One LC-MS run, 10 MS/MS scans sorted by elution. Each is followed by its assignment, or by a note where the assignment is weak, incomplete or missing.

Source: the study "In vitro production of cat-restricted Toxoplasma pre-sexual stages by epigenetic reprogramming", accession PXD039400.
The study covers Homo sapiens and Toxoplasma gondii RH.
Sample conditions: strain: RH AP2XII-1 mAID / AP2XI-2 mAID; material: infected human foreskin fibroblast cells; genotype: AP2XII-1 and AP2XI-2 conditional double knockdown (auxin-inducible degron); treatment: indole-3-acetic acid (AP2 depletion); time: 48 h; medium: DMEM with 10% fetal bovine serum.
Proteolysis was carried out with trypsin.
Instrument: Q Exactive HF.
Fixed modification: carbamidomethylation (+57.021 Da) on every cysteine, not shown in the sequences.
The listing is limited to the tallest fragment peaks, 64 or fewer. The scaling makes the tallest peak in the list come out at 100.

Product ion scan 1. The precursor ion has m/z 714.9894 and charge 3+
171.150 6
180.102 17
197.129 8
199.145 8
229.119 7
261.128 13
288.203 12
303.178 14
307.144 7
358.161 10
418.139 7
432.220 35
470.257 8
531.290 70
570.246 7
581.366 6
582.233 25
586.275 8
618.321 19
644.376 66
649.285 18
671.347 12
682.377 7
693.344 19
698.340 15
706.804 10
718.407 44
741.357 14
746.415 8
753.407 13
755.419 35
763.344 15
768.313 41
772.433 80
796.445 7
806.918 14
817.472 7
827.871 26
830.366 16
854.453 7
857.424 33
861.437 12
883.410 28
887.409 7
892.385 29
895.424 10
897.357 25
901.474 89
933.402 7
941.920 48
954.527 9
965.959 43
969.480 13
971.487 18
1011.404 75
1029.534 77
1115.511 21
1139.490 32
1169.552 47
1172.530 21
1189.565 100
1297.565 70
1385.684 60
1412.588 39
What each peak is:
ion	m/z
y2	307.144
y4	582.233
y5	768.313
y6	897.357
y7	1011.404
y8	1139.490
y8^2	570.246
y10	1297.565
y10^2	649.285
y11	1412.588
y11^2	706.804
y12^2	763.344
y13^2	827.871
y14^2	892.385
y15^2	941.920
b2	261.128
y15-NH3^2	933.402
b2-CH4SO	197.129
int. VEE	358.161
Putative peptide: LM[Oxidation]VEELDGTKNEWGW[Dioxidation]CK
Estimated probability: 85%
Could also be: none found
Molecular formula: C92H139N23O32S2
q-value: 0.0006
Observed mass: 2141.946 Da
Stretches of unproven order: L1-M2, G8-T9, G14-W15, C16-K17

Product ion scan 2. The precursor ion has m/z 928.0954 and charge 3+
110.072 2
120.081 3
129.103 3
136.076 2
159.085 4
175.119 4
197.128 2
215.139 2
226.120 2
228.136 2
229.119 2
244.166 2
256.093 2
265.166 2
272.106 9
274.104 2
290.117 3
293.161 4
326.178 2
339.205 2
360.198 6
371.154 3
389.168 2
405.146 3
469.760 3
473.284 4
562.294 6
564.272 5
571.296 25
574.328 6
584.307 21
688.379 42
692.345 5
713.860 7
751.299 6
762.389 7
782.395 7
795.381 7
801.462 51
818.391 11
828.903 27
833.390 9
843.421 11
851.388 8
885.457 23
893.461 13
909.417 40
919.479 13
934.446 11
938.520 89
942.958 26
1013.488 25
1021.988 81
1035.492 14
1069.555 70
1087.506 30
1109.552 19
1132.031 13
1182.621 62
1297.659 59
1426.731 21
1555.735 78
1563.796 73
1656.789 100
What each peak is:
ion	m/z
y1	175.119
y3	360.198
y4	473.284
y5	574.328
y6	688.379
y7	801.462
y8	938.520
y8^2	469.760
y9	1069.555
y10	1182.621
y11	1297.659
y12	1426.731
y12^2	713.860
y13	1555.735
y14	1656.789
y14^2	828.903
y15^2	885.457
y16^2	942.958
y18^2	1021.988
y19^2	1087.506
b3	290.117
y16-NH3^2	934.446
y18-NH3^2	1013.488
b3-H2O	272.106
int. IT-H2O	197.128
int. IT	215.139
int. IN	228.136
int. DI	229.119
int. GTD-H2O	256.093
int. GTD	274.104
int. SAET	389.168
int. MGTD	405.146
imm. H	110.072
Putative peptide: MSAETSMGTDITEEDLMHINTLANR isolated at M+2
Estimated probability: 99%
Could also be: none found
Molecular formula: C112H186N32O44S3
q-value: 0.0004
Observed mass: 2781.264 Da (M+2 peak)
Stretches of unproven order: M1-A3, E4-S6, G8-T9, A23-N24

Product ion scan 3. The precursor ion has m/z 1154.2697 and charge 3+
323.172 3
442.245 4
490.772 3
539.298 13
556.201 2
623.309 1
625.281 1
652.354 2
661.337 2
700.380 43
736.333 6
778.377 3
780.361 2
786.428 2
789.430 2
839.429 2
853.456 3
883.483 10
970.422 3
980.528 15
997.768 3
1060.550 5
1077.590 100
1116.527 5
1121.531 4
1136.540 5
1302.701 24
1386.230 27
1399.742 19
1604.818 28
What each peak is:
ion	m/z
y8	786.428
y9	883.483
y9^2	442.245
y10	980.528
y10^2	490.772
y11	1077.590
y11^2	539.298
y14	1302.701
y15	1399.742
y15^2	700.380
b14	1604.818
int. PPGA	323.172
Putative peptide: NAQEFVPGRPFVVYPSSPSPPGAPPPPMAGALAR isolated at M+2
Estimated probability: 60%
Could also be: none found
Observed mass: 3459.787 Da (M+2 peak)

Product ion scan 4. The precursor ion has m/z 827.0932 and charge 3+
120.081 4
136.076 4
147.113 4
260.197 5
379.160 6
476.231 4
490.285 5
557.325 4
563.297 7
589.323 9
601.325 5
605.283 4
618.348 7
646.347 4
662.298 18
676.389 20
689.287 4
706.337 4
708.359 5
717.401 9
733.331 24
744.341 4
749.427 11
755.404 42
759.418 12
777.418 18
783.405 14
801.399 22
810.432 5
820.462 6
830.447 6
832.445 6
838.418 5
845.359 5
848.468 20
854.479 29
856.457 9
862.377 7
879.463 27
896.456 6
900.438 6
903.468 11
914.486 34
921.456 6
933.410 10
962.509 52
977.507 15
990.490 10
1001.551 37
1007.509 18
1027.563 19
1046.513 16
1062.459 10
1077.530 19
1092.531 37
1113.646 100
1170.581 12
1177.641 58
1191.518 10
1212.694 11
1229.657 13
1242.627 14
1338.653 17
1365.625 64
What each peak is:
ion	m/z
y1	147.113
y2	260.197
y4	490.285
y5	618.348
y6	755.404
y7	854.479
y8	1001.551
y10	1229.657
b5	563.297
b6	676.389
b7	777.418
b8	848.468
b9	977.507
b10	1092.531
b13	1365.625
y5-NH3	601.325
b7-H2O	759.418
b8-H2O	830.447
imm. F	120.081
Putative peptide: [Delta:H(2)C(2)]-KGFGFITAEDGTDLFVHQTEIK
Estimated probability: 55%
Could also be: none found
Observed mass: 2478.258 Da

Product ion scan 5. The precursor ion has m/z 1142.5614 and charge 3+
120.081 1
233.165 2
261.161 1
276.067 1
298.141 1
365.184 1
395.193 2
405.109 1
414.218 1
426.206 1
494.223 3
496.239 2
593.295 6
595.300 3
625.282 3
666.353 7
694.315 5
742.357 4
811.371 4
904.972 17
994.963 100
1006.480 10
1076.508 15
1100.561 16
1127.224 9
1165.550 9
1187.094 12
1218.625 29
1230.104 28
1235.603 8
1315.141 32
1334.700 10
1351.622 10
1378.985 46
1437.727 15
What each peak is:
ion	m/z
y3	365.184
y4	494.223
y6	694.315
y9	1006.480
y12	1235.603
y19^2	994.963
y7-H2O^2	395.193
int. PAE	298.141
int. PPAET	496.239
int. PPAETE	625.282
Putative peptide: VLEPETLEGSPALVPPAETEEGTAAQIAEEMSK isolated at M+2
Estimated probability: 60%
Could also be: none found
Observed mass: 3424.662 Da (M+2 peak)

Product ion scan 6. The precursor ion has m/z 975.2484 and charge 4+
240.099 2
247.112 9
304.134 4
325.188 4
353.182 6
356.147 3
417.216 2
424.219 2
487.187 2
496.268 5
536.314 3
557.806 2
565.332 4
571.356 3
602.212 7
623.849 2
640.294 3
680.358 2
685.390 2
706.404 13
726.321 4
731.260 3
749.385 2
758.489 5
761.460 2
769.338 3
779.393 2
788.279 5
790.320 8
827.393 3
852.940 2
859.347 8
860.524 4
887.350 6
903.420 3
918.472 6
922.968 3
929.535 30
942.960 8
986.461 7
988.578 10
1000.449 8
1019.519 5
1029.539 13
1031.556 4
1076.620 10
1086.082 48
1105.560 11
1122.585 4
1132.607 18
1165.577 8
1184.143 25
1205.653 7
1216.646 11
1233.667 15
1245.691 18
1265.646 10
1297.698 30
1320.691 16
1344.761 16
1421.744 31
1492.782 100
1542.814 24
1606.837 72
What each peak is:
ion	m/z
y2	247.112
y3	304.134
y4	417.216
b5	496.268
b7	706.404
b9	918.472
b10	1019.519
b11	1132.607
b12	1245.691
b13	1344.761
b15	1606.837
b19^2	1029.539
b20^2	1086.082
b22^2	1184.143
b23^2	1233.667
b24^2	1297.698
b11-H2O^2	557.806
int. NPL	325.188
int. PEE	356.147
int. PEEM	487.187
int. PKPEI	565.332
int. PEEMD	602.212
int. PEEMDE	731.260
Putative peptide: RGPANPLPDTIIVM[Oxidation]DPKPEIPVVQPEEMDEGVLGPM isolated at M+1
Estimated probability: 85%
Could also be: none found
Molecular formula: C171H278N42O55S3
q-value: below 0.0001
Observed mass: 3896.964 Da (M+1 peak)
Stretches of unproven order: R1-N5, P6-L7, P8-D9, M14-D15, P16-E19, P21-V22, P25-V32, P35-M36

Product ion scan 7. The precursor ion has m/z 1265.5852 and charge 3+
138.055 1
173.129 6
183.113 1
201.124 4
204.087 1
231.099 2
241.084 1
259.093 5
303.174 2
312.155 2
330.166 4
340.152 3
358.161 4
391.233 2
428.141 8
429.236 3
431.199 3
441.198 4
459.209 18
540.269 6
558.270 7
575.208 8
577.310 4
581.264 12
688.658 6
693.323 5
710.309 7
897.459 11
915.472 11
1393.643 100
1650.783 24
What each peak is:
ion	m/z
y5	581.264
y6	710.309
y12	1393.643
b2	201.124
b3	330.166
b4	459.209
b5	558.270
b2-H2O	183.113
b3-H2O	312.155
b4-H2O	441.198
b5-H2O	540.269
a2	173.129
int. ET	231.099
int. EE-H2O	241.084
int. EE	259.093
int. VEE-H2O	340.152
int. VEE	358.161
Putative peptide: TVEEVVDNESFFNFFTDHEIPSEEKIETMSDK isolated at M+2
Estimated probability: 55%
Could also be: none found
Observed mass: 3793.734 Da (M+2 peak)

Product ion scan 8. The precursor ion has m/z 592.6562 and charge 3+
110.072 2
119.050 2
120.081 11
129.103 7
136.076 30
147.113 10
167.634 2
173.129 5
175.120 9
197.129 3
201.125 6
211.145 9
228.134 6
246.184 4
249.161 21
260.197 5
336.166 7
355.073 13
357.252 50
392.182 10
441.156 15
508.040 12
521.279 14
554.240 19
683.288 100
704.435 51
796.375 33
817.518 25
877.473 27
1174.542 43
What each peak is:
ion	m/z
y1	147.113
y2	260.197
y3	357.252
y6	704.435
y7	817.518
b2	201.125
b5	554.240
b6	683.288
b7	796.375
y1-H2O	129.103
a2	173.129
int. LP	211.145
int. SSIE[Cation:Al]	441.156
imm. F	120.081
imm. Y	136.076
Putative peptide: ISSIEEIYLFSLPIK and an aluminium ion in place of three protons (+23.958 Da), position not fixed by the fragments
Estimated probability: 90%
Could also be: none found
Observed mass: 1774.947 Da

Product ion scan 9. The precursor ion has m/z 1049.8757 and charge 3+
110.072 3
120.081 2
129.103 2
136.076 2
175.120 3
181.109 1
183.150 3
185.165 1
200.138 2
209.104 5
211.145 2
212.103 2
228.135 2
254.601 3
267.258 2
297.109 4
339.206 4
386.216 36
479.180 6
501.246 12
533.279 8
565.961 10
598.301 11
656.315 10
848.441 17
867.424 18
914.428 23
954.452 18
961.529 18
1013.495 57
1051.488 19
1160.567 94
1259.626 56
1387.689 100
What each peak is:
ion	m/z
y1	175.120
y4	386.216
y5	501.246
y9	914.428
y10	1013.495
y11	1160.567
y12	1259.626
y13	1387.689
b2	209.104
b5	598.301
b7	848.441
b8	961.529
a2	181.109
int. PI-CO	183.150
int. QV-CO	200.138
int. PI	211.145
int. NP	212.103
int. QV	228.135
int. PIQ	339.206
imm. H	110.072
imm. F	120.081
Putative peptide: HAFEIIHLMTDKNPIQVFVNAVEN[Deamidated]GGPR
Estimated probability: 90%
Could also be: none found
Molecular formula: C141H219N39O41S
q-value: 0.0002
Observed mass: 3146.605 Da
Stretches of unproven order: H1-A2, F3-I5, I6-H7, M9-I15, N20-E23, G25-P27

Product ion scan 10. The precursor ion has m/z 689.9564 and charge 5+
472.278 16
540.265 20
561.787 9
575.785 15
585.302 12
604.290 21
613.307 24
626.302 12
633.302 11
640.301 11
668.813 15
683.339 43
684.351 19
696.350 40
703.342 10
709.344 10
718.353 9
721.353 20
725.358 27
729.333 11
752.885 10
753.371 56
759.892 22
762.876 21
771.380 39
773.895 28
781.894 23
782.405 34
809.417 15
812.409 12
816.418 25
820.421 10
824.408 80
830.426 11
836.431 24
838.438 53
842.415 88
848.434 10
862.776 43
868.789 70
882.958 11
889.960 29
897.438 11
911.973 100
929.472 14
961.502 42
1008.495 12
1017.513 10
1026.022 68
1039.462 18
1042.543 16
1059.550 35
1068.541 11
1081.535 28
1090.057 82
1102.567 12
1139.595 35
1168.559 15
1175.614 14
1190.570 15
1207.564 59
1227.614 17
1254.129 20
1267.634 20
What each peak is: nothing assigned
Putative peptide: unidentified
Observed mass: 3444.746 Da